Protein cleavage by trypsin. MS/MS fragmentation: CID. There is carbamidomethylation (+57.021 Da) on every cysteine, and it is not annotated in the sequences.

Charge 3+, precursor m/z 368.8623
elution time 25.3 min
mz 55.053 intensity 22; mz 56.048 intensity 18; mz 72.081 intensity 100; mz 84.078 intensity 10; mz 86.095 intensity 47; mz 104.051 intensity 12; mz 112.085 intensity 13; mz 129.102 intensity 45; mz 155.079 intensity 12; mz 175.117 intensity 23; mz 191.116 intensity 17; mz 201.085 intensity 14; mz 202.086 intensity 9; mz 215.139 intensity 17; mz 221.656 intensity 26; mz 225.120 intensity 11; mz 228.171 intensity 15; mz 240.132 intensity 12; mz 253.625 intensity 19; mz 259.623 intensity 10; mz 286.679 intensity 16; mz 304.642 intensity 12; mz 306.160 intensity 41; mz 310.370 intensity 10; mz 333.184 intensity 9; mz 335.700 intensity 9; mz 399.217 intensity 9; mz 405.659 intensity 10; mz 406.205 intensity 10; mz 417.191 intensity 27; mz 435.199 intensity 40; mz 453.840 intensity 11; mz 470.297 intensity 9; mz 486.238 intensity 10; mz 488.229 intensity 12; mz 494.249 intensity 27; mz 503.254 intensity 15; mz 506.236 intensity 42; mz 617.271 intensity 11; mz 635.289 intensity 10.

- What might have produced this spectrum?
  VKEIEAEMR - almost certain

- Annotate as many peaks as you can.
  72.081 is V immonium; 86.095 is L/I immonium; 104.051 is M immonium; 175.117 is y(1); 201.085 is EA internal; 228.171 is b(2); 253.625 is y(4)^2; 306.160 is y(2); 417.191 is y(3)-H2O; 435.199 is y(3); 470.297 is b(4); 488.229 is y(4)-H2O; 494.249 is y(8)-H2O^2; 503.254 is y(8)^2; 506.236 is y(4); 617.271 is y(5)-H2O; 635.289 is y(5)

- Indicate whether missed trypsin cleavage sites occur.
  1, C-terminal to K2.

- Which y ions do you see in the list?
  y1, y2, y3, y4, y5 and y8.